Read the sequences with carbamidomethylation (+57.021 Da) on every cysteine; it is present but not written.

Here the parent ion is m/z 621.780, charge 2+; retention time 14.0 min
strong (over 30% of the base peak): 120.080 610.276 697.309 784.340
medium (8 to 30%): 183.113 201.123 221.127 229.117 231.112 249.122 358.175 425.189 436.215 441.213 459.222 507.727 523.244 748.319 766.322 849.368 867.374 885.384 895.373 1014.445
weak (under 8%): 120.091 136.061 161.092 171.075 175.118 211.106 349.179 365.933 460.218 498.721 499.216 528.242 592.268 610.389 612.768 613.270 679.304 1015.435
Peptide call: EVFT(-h2o)SSSSSSSR
Chance of being right: 0.75
Runners-up: EVFTS(-h2o)SSSSSSR, 0.05; another sequence or form, 0.20
Same sequence; the site is what is uncertain.
Protein's organism: Homo sapiens
Interpreted peaks under the best match:
  120.080 immonium F
  171.075 T(-h2o)S internal
  175.118 y1
  201.123 a2
  211.106 b2-H2O
  229.117 b2
  231.112 FT(-h2o) internal
  349.179 y3
  358.175 b3-H2O
  425.189 y9-H2O++
  436.215 y4
  441.213 b4-H2O
  459.222 b4
  498.721 y10-H2O++
  499.216 y10-NH3++
  507.727 y10++
  523.244 y5
  528.242 b5-H2O
  592.268 y6-H2O
  610.276 y6
  612.768 parent-H2O++
  613.270 parent-NH3++
  679.304 y7-H2O
  697.309 y7
  766.322 y8-H2O
  784.340 y8
  849.368 y9-H2O
  867.374 y9
  1014.445 y10

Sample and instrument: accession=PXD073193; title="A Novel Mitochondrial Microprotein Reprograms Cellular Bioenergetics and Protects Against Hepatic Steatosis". This sample is of Homo sapiens origin. Recorded for this sample: extract: immunoprecipitate, in-gel tryptic digest. Peptides were produced with trypsin as the protease. Data were collected with HCD fragmentation on Orbitrap Exploris 480.